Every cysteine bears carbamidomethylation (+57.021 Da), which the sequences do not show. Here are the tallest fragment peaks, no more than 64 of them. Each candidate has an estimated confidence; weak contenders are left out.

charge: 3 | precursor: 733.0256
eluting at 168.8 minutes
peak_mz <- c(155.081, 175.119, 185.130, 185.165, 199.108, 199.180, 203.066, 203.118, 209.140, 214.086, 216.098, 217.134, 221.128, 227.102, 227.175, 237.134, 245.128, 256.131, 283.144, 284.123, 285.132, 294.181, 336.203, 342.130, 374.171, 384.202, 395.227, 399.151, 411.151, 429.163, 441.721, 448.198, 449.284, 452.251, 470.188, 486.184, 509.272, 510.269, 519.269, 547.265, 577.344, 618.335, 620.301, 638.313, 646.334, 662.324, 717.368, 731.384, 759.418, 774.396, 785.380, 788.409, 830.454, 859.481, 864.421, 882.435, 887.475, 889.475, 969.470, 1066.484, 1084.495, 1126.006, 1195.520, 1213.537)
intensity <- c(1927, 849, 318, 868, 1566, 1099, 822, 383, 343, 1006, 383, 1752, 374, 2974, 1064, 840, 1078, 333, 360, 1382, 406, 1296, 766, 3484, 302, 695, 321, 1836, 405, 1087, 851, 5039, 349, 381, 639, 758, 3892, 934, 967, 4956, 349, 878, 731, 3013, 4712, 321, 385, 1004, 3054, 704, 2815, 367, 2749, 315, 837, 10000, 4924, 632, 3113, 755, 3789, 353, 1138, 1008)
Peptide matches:
#1 YFHVVIAGPQ[Deamidated]DSPFEGGTFK, probability 85%
#2 YFHVVIAGPQDSPFEGGTFK via the M+1 peak, probability 15%
Either deamidation, or the instrument picked a heavier isotope.
Modified residues: deamidation on Q10
Chemical formula: C104H145N23O30
Error: +1.0 ppm
Share of listed intensity explained: 87%
Cleavages seen: 16 of 19
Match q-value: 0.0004
Precursor neutral mass: 2196.055 Da
Peak assignments (first sequence): 882.44 is y8, 448.20 is b3, 547.27 is b4, 887.48 is b8, 646.33 is b5, 509.27 is y5, 1084.50 is y10, 342.13 is int(PQ[Deamidated]D), 969.47 is y9, 759.42 is b6, 638.31 is y6, 227.10 is int(PQ[Deamidated]), 785.38 is y7, 830.45 is b7, 155.08 is int(GP), 399.15 is int(GPQ[Deamidated]D), 217.13 is int(PF-CO), 199.11 is int(PQ[Deamidated]-CO), 284.12 is int(GPQ[Deamidated]), 294.18 is y2, 1195.52 is y11-H2O, 429.16 is int(PQ[Deamidated]DS), 245.13 is int(PF), 1213.54 is y11, 519.27 is a4, 618.34 is a5, 441.72 is y8++, 237.13 is int(HV), 864.42 is y8-H2O, 203.07 is int(DS), 336.20 is int(HVV), 1066.48 is y10-H2O, 620.30 is y6-H2O, 384.20 is int(FHV), 285.13 is int(FH), 216.10 is int(GGT), 452.25 is y4, 283.14 is a2, 449.28 is int(HVVI), 209.14 is int(HV-CO), 395.23 is y3, 185.13 is int(IA), 859.48 is a8, 374.17 is int(PFE)

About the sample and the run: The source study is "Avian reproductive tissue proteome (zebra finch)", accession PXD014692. Sample organism: Taeniopygia guttata. Sample conditions: run type: fraction series; extract: RIPA buffer protein extract, SDS-PAGE in-gel tryptic digest. Protein cleavage by trypsin. Instrument: Q Exactive; fragmentation: HCD.